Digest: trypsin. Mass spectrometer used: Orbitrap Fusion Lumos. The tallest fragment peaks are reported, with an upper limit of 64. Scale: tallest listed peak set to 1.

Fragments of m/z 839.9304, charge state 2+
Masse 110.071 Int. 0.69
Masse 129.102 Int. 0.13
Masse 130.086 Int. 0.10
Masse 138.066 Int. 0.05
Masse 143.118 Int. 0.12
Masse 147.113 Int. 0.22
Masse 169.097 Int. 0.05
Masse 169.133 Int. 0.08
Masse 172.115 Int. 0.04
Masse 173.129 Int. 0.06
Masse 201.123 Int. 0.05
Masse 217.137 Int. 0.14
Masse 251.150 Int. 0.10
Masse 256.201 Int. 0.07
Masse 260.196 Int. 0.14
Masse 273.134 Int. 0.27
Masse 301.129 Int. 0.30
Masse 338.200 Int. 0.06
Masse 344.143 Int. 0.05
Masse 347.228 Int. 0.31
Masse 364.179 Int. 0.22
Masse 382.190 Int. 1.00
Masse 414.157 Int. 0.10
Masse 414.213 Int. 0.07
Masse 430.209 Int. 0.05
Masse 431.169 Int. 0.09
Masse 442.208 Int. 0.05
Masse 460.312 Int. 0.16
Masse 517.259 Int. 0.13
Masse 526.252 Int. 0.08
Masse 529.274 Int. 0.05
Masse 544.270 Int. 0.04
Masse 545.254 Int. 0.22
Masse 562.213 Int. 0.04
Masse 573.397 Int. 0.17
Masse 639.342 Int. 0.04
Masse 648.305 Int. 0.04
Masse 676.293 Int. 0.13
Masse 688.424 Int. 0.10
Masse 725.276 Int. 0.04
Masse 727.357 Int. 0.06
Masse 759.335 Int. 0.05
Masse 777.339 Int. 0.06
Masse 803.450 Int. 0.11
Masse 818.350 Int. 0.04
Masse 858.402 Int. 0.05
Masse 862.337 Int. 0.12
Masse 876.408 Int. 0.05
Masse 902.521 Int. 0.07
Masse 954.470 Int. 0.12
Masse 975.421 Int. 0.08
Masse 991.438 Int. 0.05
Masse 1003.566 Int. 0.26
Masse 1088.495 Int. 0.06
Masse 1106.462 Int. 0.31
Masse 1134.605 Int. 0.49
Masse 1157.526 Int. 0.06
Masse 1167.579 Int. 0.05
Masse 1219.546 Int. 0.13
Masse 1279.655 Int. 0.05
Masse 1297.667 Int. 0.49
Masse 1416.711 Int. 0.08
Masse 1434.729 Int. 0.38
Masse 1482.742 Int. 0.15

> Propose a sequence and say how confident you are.
* MLHYMTVDDLLSLK (very strong, 99%)

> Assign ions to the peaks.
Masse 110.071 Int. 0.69 Imm-H
Masse 129.102 Int. 0.13 y1-H2O
Masse 130.086 Int. 0.10 y1-NH3
Masse 138.066 Int. 0.05 n/a
Masse 143.118 Int. 0.12 n/a
Masse 147.113 Int. 0.22 y1
Masse 169.097 Int. 0.05 n/a
Masse 169.133 Int. 0.08 n/a
Masse 172.115 Int. 0.04 n/a
Masse 173.129 Int. 0.06 internal TV-CO
Masse 201.123 Int. 0.05 internal TV
Masse 217.137 Int. 0.14 a2
Masse 251.150 Int. 0.10 internal LH
Masse 256.201 Int. 0.07 n/a
Masse 260.196 Int. 0.14 y2
Masse 273.134 Int. 0.27 internal HY-CO
Masse 301.129 Int. 0.30 internal HY
Masse 338.200 Int. 0.06 n/a
Masse 344.143 Int. 0.05 internal DDL
Masse 347.228 Int. 0.31 y3
Masse 364.179 Int. 0.22 b3-H2O
Masse 382.190 Int. 1.00 b3
Masse 414.157 Int. 0.10 n/a
Masse 414.213 Int. 0.07 internal LHY
Masse 430.209 Int. 0.05 n/a
Masse 431.169 Int. 0.09 n/a
Masse 442.208 Int. 0.05 n/a
Masse 460.312 Int. 0.16 y4
Masse 517.259 Int. 0.13 a4
Masse 526.252 Int. 0.08 n/a
Masse 529.274 Int. 0.05 n/a
Masse 544.270 Int. 0.04 n/a
Masse 545.254 Int. 0.22 b4
Masse 562.213 Int. 0.04 n/a
Masse 573.397 Int. 0.17 y5
Masse 639.342 Int. 0.04 n/a
Masse 648.305 Int. 0.04 n/a
Masse 676.293 Int. 0.13 b5
Masse 688.424 Int. 0.10 y6
Masse 725.276 Int. 0.04 n/a
Masse 727.357 Int. 0.06 n/a
Masse 759.335 Int. 0.05 b6-H2O
Masse 777.339 Int. 0.06 b6
Masse 803.450 Int. 0.11 y7
Masse 818.350 Int. 0.04 n/a
Masse 858.402 Int. 0.05 b7-H2O
Masse 862.337 Int. 0.12 n/a
Masse 876.408 Int. 0.05 b7
Masse 902.521 Int. 0.07 y8
Masse 954.470 Int. 0.12 n/a
Masse 975.421 Int. 0.08 n/a
Masse 991.438 Int. 0.05 b8
Masse 1003.566 Int. 0.26 y9
Masse 1088.495 Int. 0.06 n/a
Masse 1106.462 Int. 0.31 b9
Masse 1134.605 Int. 0.49 y10
Masse 1157.526 Int. 0.06 n/a
Masse 1167.579 Int. 0.05 n/a
Masse 1219.546 Int. 0.13 b10
Masse 1279.655 Int. 0.05 y11-H2O
Masse 1297.667 Int. 0.49 y11
Masse 1416.711 Int. 0.08 y12-H2O
Masse 1434.729 Int. 0.38 y12
Masse 1482.742 Int. 0.15 n/a